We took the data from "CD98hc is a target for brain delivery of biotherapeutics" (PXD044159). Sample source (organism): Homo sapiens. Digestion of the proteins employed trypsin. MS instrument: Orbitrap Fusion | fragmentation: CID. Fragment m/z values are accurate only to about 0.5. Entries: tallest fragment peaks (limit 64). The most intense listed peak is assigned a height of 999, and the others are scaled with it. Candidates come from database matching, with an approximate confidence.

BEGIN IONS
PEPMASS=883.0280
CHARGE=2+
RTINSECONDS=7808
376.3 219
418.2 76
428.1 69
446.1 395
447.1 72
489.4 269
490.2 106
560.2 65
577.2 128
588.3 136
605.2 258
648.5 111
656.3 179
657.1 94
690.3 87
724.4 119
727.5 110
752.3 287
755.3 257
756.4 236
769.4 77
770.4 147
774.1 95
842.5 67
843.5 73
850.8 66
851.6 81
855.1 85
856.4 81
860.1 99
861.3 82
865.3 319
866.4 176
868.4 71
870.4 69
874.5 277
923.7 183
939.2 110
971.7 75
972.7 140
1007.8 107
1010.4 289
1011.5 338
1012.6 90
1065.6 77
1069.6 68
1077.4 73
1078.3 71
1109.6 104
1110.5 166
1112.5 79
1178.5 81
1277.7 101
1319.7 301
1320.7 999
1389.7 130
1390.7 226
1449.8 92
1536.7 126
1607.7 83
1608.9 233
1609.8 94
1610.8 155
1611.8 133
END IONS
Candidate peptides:
1. [+229.1629]-SEPLVSFSTVLK[+229.1629] (0.99)
Modifications: a TMT 6/10/11-plex tag on the N-terminus and a TMT 6/10/11-plex tag on K12
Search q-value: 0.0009
Protein's organism: Homo sapiens
Ion assignments: b(2) = 446.1, y(10) = 1319.7, y(7) = 1010.4, y(2) = 489.4, b(5) = 755.3, y(1) = 376.3, y(6) = 923.7, b(4) = 656.3, y(3) = 588.3, b(11) = 1389.7, a(5) = 727.5, y(2) 13C = 490.2, y(8) = 1109.6, a(2) = 418.2, b(7)-H2O = 971.7, b(2) 13C = 447.1, b(2)-H2O = 428.1, b(6) = 842.5